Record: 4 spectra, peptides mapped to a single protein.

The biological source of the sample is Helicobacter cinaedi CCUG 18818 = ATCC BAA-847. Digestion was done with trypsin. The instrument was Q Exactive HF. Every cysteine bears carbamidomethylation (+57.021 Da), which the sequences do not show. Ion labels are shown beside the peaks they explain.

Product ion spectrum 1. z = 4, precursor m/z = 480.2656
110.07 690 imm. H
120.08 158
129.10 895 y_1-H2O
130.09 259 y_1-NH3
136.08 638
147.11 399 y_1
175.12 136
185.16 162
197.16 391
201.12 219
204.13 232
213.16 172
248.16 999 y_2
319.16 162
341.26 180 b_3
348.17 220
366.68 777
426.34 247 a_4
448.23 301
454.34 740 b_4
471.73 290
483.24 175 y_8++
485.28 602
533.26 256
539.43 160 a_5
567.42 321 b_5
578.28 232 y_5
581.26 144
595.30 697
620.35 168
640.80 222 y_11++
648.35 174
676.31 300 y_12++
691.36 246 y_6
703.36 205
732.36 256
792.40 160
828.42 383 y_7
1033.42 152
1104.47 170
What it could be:
- KIVLIADEAHHLNTDTK, probability 99%
Further peaks fit a co-eluting peptide: RLTNYSGIDVDGK, charge 3, m/z 479.92; its peaks: y_2 204.13, y_3 319.16, b_4 485.28, y_5 533.26, b_5 648.35, y_7 703.36, b_7 792.40

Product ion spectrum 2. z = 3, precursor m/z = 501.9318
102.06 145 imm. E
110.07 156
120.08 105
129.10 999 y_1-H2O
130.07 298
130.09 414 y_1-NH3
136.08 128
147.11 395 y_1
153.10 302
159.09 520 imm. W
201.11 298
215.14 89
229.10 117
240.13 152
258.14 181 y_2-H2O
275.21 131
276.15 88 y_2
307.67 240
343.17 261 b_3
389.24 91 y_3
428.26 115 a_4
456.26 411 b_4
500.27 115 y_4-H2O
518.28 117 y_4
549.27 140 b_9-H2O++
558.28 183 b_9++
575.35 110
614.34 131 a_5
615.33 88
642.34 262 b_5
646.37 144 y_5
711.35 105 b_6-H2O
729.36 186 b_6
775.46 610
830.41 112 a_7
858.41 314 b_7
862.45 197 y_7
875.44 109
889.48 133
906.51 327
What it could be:
- ARDLWSEKELEK, probability 99%

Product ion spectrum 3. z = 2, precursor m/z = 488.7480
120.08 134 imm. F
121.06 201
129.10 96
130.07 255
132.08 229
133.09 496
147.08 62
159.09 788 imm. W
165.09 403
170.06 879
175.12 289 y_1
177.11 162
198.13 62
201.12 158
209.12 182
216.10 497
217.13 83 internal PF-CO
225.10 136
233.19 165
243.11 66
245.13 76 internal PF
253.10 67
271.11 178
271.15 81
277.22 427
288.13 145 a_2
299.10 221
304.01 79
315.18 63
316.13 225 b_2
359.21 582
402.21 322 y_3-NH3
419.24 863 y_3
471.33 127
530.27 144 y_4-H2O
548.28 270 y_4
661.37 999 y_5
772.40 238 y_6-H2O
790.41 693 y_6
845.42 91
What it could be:
- WEIEPFR, probability 99%

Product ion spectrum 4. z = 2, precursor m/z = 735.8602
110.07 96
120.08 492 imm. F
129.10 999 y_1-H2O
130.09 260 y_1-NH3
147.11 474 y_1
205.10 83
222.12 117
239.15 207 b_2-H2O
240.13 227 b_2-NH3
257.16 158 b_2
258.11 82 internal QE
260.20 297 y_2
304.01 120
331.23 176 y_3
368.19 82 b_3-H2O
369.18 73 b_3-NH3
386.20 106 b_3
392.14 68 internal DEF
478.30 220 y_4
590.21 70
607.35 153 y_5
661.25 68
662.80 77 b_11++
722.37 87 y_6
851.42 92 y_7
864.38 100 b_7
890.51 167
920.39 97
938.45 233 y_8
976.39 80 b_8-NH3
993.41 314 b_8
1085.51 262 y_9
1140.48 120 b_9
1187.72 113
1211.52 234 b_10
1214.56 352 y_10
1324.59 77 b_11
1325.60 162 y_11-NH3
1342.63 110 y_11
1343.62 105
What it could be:
- KQEFSEDEFAIK, probability 99%

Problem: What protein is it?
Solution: Type III restriction enzyme, res subunit (HCBAA847_2192, A0AAI8MKW2).

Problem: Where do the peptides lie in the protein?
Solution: KIVLIADEAHHLNTDTK (189-205), KQEFSEDEFAIK (608-619), WEIEPFR (700-706), ARDLWSEKELEK (714-725).

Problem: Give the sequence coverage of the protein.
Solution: Residue count: 48 covered of 877 total (5%).